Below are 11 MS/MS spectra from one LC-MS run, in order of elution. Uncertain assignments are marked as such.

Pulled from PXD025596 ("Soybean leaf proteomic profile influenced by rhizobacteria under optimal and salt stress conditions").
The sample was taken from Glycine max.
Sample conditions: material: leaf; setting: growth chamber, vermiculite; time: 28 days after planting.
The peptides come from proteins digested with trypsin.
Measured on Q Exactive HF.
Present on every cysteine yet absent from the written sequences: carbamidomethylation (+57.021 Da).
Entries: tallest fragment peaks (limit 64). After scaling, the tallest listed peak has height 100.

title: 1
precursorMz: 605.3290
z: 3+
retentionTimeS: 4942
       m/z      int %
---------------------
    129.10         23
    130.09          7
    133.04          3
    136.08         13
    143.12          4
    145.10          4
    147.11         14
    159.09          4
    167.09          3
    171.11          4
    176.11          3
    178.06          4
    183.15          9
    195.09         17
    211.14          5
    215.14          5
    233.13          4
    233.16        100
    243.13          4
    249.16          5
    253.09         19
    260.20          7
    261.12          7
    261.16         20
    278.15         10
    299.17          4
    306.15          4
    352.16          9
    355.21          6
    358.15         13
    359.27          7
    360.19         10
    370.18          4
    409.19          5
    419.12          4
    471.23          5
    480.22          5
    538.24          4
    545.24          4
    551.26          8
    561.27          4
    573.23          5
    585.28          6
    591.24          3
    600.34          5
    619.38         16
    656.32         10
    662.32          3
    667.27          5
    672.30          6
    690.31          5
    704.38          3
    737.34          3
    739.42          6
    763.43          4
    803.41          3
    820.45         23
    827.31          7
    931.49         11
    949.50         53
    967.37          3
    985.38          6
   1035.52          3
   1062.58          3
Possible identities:
1. DHVQAWKPIVDAVHAK, fairly confident
Monoisotopic mass: 1812.9635 Da; Bonds covered: 6 of 15; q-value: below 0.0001
Explained peaks: y1-H2O+ = 129.10, y1-NH3+ = 130.09, y1+ = 147.11, W immonium = 159.09, b2+ = 253.09, b3+ = 352.16, y3+ = 355.21, b4+ = 480.22, b5+ = 551.26
Apparently also in the isolation window: GHYLNATAGTCEEMMK, charge 3, m/z 604.93; its peaks: b2+ = 195.09, y2+ = 278.15, b3+ = 358.15, b4+ = 471.23, y4+ = 538.24, b5+ = 585.28, b6+ = 656.32, y6+ = 827.31, y8+ = 985.38

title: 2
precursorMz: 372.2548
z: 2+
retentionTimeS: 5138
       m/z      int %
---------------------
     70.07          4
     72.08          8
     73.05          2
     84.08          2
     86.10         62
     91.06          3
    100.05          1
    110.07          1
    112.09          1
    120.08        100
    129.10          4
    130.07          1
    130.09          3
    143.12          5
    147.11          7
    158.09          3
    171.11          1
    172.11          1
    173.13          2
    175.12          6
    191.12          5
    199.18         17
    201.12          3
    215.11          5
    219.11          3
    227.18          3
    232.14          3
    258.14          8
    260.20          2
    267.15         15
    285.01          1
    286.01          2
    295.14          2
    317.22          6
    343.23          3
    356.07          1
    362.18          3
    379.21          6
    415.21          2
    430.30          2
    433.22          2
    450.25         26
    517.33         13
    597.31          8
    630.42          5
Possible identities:
1. LLSLGIK, confident
Monoisotopic mass: 742.4953 Da; Bonds covered: 6 of 6; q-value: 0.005
Explained peaks: K-NH3 immonium = 84.08, L/I immonium = 86.10, y1-H2O+ = 129.10, y1-NH3+ = 130.09, y1+ = 147.11, a2+ = 199.18, b2+ = 227.18, int. SLG = 258.14, y2+ = 260.20, y3+ = 317.22, y4+ = 430.30, y5+ = 517.33, y6+ = 630.42

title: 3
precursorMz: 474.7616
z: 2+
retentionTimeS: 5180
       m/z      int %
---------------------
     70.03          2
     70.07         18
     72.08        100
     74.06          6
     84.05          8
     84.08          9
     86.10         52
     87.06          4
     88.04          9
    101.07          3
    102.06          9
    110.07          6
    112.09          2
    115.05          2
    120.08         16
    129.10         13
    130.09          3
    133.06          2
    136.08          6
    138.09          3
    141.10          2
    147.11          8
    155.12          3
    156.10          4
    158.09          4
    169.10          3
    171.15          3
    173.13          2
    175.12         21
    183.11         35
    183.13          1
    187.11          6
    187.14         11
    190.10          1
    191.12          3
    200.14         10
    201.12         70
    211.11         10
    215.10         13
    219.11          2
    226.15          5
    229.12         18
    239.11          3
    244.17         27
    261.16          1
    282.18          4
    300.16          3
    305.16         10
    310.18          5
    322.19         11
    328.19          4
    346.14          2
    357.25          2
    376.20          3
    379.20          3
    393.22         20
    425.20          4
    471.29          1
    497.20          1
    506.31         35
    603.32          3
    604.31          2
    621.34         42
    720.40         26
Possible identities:
1. EVVDLAFR, confident
Monoisotopic mass: 947.5076 Da; Bonds covered: 6 of 7; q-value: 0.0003
Explained peaks: V immonium = 72.08, E-H2O immonium = 84.05, L/I immonium = 86.10, D immonium = 88.04, a1+ = 102.06, R-NH3 immonium = 112.09, F immonium = 120.08, y1-NH3+ = 158.09, y1+ = 175.12, int. VD-CO = 187.11, int. AF-CO = 191.12, a2+ = 201.12, b2-H2O+ = 211.11, int. VD = 215.10, int. AF = 219.11, b2+ = 229.12, int. DLA = 300.16, y2-NH3+ = 305.16, b3-H2O+ = 310.18, y2+ = 322.19, b3+ = 328.19, y3-NH3+ = 376.20, y3+ = 393.22, b4-H2O+ = 425.20, y4+ = 506.31, y5-NH3+ = 604.31, y5+ = 621.34, y6+ = 720.40

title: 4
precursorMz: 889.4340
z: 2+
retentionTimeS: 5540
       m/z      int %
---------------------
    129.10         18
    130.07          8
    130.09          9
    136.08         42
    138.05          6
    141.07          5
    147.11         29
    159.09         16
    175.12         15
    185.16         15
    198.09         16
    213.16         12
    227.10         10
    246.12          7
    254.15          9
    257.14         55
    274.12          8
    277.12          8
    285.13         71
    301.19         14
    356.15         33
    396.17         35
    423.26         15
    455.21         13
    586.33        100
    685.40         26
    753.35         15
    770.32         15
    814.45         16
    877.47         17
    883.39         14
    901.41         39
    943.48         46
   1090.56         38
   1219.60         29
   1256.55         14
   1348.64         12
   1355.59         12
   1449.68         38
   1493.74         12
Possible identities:
1. HFETGESLPEEVYLK, fairly confident
Monoisotopic mass: 1776.8570 Da; Bonds covered: 5 of 14; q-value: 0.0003
Explained peaks: y1-H2O+ = 129.10, y1-NH3+ = 130.09, Y immonium = 136.08, y1+ = 147.11, int. PE = 227.10, a2+ = 257.14, int. FE = 277.12, b2+ = 285.13, int. PEE = 356.15, b3-H2O+ = 396.17, y3+ = 423.26, int. PEEV = 455.21, b7-H2O+ = 770.32, y7+ = 877.47, b8-H2O+ = 883.39, b8+ = 901.41, b11+ = 1256.55, y13+ = 1493.74

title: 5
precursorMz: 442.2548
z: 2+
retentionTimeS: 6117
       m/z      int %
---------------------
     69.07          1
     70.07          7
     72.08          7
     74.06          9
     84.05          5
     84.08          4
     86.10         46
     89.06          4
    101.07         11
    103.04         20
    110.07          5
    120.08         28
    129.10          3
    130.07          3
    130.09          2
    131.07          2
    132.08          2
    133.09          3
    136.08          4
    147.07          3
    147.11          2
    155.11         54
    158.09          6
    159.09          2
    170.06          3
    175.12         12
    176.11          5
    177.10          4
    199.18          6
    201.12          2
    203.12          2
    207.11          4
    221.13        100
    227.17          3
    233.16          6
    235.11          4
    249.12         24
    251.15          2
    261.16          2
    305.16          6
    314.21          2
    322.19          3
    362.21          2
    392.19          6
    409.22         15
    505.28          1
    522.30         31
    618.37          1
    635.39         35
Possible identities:
1. TFIISFR, confident
Monoisotopic mass: 882.4963 Da; Bonds covered: 5 of 6; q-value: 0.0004
Explained peaks: a1+ = 74.06, L/I immonium = 86.10, F immonium = 120.08, y1-NH3+ = 158.09, y1+ = 175.12, int. II-CO = 199.18, int. IS = 201.12, int. SF-CO = 207.11, a2+ = 221.13, int. II = 227.17, int. FI-CO = 233.16, int. SF = 235.11, b2+ = 249.12, int. FI = 261.16, y2-NH3+ = 305.16, int. IIS = 314.21, y2+ = 322.19, b3+ = 362.21, y3-NH3+ = 392.19, y3+ = 409.22, y4-NH3+ = 505.28, y4+ = 522.30, y5+ = 635.39

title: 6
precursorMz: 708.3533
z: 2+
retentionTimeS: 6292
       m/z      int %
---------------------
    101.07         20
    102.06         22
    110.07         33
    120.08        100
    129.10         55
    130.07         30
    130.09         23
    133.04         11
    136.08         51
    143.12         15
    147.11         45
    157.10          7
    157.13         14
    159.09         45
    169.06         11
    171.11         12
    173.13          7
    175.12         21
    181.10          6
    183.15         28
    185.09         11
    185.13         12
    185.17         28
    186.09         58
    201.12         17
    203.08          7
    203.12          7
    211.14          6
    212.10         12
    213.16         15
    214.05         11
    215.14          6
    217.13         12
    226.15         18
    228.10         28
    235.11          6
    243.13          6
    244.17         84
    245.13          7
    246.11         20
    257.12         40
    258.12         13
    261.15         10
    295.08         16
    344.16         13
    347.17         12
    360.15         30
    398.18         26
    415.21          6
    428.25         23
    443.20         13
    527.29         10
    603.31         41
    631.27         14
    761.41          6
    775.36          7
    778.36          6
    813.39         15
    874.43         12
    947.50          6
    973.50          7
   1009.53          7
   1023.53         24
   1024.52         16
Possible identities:
1. ANAWVVGDPFDPK, confident
Monoisotopic mass: 1414.6881 Da; Bonds covered: 8 of 12; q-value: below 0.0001
Explained peaks: F immonium = 120.08, y1-H2O+ = 129.10, y1-NH3+ = 130.09, y1+ = 147.11, W immonium = 159.09, b2-NH3+ = 169.06, b2+ = 186.09, y2-H2O+ = 226.15, y2+ = 244.17, b3+ = 257.12, int. DPF = 360.15, a4+ = 415.21, b4+ = 443.20, y5+ = 603.31, y7+ = 775.36, b8+ = 813.39, y8+ = 874.43, y9+ = 973.50

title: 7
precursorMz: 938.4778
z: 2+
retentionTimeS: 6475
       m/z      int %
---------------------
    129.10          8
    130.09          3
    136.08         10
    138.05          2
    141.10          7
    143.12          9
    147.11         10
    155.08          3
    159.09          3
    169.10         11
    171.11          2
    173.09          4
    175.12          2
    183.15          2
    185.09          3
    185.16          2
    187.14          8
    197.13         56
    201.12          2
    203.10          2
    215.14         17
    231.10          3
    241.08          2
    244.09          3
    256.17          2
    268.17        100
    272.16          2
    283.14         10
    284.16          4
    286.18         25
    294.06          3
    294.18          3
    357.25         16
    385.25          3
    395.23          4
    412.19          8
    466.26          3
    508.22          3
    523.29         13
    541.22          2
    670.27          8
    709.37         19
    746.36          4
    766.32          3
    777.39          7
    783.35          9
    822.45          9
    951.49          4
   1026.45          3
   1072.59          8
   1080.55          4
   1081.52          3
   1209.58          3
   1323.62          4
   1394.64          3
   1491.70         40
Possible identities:
1. ITAVPANEEEIWGATFK, confident
Monoisotopic mass: 1874.9414 Da; Bonds covered: 15 of 16; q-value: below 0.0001
Explained peaks: y1-H2O+ = 129.10, y1-NH3+ = 130.09, int. PA-CO = 141.10, int. AV-CO = 143.12, y1+ = 147.11, int. TA-H2O = 155.08, W immonium = 159.09, int. PA = 169.10, int. AV = 171.11, int. TA = 173.09, a2+ = 187.14, b2-H2O+ = 197.13, b2+ = 215.14, int. NE = 244.09, b3-H2O+ = 268.17, int. TAV = 272.16, int. PAN = 283.14, b3+ = 286.18, y2+ = 294.18, a4+ = 357.25, b4+ = 385.25, y3+ = 395.23, int. PANE = 412.19, y4+ = 466.26, y5+ = 523.29, int. PANEE = 541.22, int. PANEEE = 670.27, y6+ = 709.37, y13++ = 746.36, y7+ = 822.45, y8+ = 951.49, y9+ = 1080.55, y10+ = 1209.58, y11+ = 1323.62, y12+ = 1394.64, y13+ = 1491.70

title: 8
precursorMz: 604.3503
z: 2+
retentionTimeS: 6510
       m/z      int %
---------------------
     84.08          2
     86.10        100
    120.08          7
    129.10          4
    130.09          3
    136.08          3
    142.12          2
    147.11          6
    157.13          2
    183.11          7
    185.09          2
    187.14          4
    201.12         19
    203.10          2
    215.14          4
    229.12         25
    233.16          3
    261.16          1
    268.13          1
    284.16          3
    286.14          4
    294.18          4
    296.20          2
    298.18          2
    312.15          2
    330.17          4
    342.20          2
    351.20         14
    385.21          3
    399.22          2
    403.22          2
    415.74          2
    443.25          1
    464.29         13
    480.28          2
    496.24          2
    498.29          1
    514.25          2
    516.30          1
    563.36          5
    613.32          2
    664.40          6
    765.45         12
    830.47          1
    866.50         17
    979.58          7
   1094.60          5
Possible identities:
1. IDLTTTVLGFK, tentative
2. IDITTTVLGFK, tentative
Explained peaks (best match): K-NH3 immonium = 84.08, L/I immonium = 86.10, F immonium = 120.08, y1-H2O+ = 129.10, y1-NH3+ = 130.09, y1+ = 147.11, int. TT-H2O = 185.09, int. LT-CO = 187.14, a2+ = 201.12, int. TT = 203.10, int. LT = 215.14, b2+ = 229.12, y2+ = 294.18, int. DLT-H2O = 312.15, int. DLT = 330.17, b3+ = 342.20, y3+ = 351.20, int. TTTV = 403.22, b4+ = 443.25, y4+ = 464.29, y5+ = 563.36, y6+ = 664.40, y7+ = 765.45, y8+ = 866.50, y9+ = 979.58, y10+ = 1094.60

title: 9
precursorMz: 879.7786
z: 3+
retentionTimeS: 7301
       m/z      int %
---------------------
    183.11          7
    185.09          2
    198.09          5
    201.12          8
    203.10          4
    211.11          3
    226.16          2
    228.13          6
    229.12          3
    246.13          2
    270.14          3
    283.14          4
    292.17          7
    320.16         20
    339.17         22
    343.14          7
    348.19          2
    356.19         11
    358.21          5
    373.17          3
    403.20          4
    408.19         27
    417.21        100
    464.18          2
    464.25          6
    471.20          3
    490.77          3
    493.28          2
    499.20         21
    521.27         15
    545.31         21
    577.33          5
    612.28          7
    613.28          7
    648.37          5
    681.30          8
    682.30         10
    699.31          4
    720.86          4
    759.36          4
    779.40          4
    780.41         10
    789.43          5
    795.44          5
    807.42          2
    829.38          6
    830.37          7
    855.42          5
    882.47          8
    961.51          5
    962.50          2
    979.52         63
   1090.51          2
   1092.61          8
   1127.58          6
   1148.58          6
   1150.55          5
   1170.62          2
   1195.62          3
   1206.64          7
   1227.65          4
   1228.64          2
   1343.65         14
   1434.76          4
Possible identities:
1. TTCTPANTGSVLDLNLPSFALSTTR, fairly confident
Monoisotopic mass: 2636.3116 Da; Bonds covered: 11 of 24; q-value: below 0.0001
Explained peaks: b2-H2O+ = 185.09, b2+ = 203.10, int. TPA = 270.14, int. PAN = 283.14, int. PSFA = 403.20, b4+ = 464.18, y4+ = 464.25, y5+ = 577.33, y6+ = 648.37, y7+ = 795.44, y8+ = 882.47, y9-H2O+ = 961.51, y9-NH3+ = 962.50, y9+ = 979.52, y10+ = 1092.61, y11+ = 1206.64, y13+ = 1434.76

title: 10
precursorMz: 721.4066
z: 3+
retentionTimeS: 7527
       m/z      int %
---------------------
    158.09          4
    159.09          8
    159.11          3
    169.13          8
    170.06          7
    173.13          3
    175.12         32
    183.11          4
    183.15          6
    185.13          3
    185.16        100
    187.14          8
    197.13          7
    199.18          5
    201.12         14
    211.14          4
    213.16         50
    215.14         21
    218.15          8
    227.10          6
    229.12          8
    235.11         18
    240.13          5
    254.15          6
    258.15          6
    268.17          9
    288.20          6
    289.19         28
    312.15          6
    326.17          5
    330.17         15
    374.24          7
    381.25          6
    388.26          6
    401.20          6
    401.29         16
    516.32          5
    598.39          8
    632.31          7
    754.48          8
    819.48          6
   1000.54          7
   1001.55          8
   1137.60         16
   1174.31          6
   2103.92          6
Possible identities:
1. LVLDTLASVLHSDAEPLVAAK, fairly confident
Monoisotopic mass: 2161.1994 Da; Bonds covered: 7 of 20; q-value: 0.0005
Explained peaks: int. PL-CO = 183.15, int. LA = 185.13, a2+ = 185.16, int. TL-CO = 187.14, int. TL-H2O = 197.13, y2-NH3+ = 201.12, int. PL = 211.14, b2+ = 213.16, int. TL = 215.14, y2+ = 218.15, int. EP = 227.10, int. LD = 229.12, int. ASV-H2O = 240.13, int. ASV = 258.15, y3+ = 289.19, int. LDT-H2O = 312.15, int. LDT = 330.17, int. PLVA = 381.25, y4+ = 388.26, int. DTLA = 401.20, y6+ = 598.39, y10+ = 1000.54, y11+ = 1137.60

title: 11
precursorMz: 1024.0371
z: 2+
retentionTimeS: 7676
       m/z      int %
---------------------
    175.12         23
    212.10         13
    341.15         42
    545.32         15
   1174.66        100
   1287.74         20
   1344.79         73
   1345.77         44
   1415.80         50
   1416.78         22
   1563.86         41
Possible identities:
1. GSPNEFAGIGSTSALLWLAR, fairly confident
Monoisotopic mass: 2046.0534 Da; Bonds covered: 6 of 19; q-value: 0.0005
Explained peaks: y1+ = 175.12, int. PN = 212.10, int. PNE = 341.15, y4+ = 545.32, y11+ = 1174.66, y12+ = 1287.74, y13+ = 1344.79, y14+ = 1415.80